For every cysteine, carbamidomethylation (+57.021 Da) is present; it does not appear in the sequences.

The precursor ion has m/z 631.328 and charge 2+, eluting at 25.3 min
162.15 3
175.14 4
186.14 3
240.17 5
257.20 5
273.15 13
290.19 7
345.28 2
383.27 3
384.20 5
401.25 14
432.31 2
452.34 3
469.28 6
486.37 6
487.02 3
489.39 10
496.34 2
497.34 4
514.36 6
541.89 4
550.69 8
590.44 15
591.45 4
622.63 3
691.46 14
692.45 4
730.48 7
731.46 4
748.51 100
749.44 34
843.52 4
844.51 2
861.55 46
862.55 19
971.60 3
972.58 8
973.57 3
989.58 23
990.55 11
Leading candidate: SGQQLGTTGSGLR
Confidence in the match: 99%
Chemical formula: C50H88N18O20
Bonds covered: 9 of 12
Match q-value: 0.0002
Residues the ladder does not order: S1-Q3, G11-L12
Peak labels: y(1)+ = 175.14, b(3)+ = 273.15, y(3)+ = 345.28, b(4)-H2O+ = 383.27, b(4)-NH3+ = 384.20, b(4)+ = 401.25, y(4)+ = 432.31, a(5)+ = 486.37, y(5)+ = 489.39, b(5)-H2O+ = 496.34, b(5)-NH3+ = 497.34, b(5)+ = 514.36, y(6)+ = 590.44, y(6)+ M+1 = 591.45, y(7)+ = 691.46, y(7)+ M+1 = 692.45, y(8)-H2O+ = 730.48, y(8)+ = 748.51, y(8)+ M+1 = 749.44, y(9)-H2O+ = 843.52, y(9)+ = 861.55, y(9)+ M+1 = 862.55, y(10)-H2O+ = 971.60, y(10)-NH3+ = 972.58, y(10)-NH3+ M+1 = 973.57, y(10)+ = 989.58, y(10)+ M+1 = 990.55

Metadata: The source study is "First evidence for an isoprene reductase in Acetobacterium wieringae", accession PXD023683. Conditions of this sample: organism: enrichment culture (Acetobacterium wieringae and Comamonas sp.); material: cells; medium: H2/bicarbonate minimal medium; treatment: isoprene; time: 10 days. The enzyme used for digestion was trypsin. The spectra come from Orbitrap Fusion Lumos, and fragmentation was by HCD. Low-resolution MS/MS; allow 0.5 m/z on fragment masses.